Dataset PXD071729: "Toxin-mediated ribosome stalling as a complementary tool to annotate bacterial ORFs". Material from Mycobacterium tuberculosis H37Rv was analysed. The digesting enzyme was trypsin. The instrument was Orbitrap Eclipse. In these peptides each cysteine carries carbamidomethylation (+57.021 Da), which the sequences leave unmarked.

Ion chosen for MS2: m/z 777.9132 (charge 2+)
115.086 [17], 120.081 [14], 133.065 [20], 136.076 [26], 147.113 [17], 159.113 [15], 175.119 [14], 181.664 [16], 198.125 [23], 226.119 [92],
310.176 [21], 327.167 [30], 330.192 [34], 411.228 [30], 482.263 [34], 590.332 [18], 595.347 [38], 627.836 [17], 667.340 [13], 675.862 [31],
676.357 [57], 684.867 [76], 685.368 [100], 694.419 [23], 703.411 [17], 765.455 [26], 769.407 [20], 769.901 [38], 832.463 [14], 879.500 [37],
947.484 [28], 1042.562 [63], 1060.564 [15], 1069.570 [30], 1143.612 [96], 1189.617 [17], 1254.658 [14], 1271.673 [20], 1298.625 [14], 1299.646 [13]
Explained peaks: imm(Y) 136.076; y1 147.113; a2 159.113; PQ-CO internal 198.125; PQ internal 226.119; y2 310.176; PQT internal 327.167; y3 411.228; y4 482.263; y5 595.347; y12-H2O++ 675.862; y12-NH3++ 676.357; y12++ 684.867; y12++ isotope 685.368; y6 694.419; y7 765.455; precursor-NH3++ 769.407; y8 879.500; y9 1042.562; y10 1143.612; y11-NH3 1254.658; y11 1271.673
Suggested sequence: VSPQTYNAVLATYK (high)
Modifications: none; Error: +1.9 ppm; Protein match: Succinate dehydrogenase 2 membrane subunit SdhC (sdhC, O53368); Stretches of unproven order: V1-S2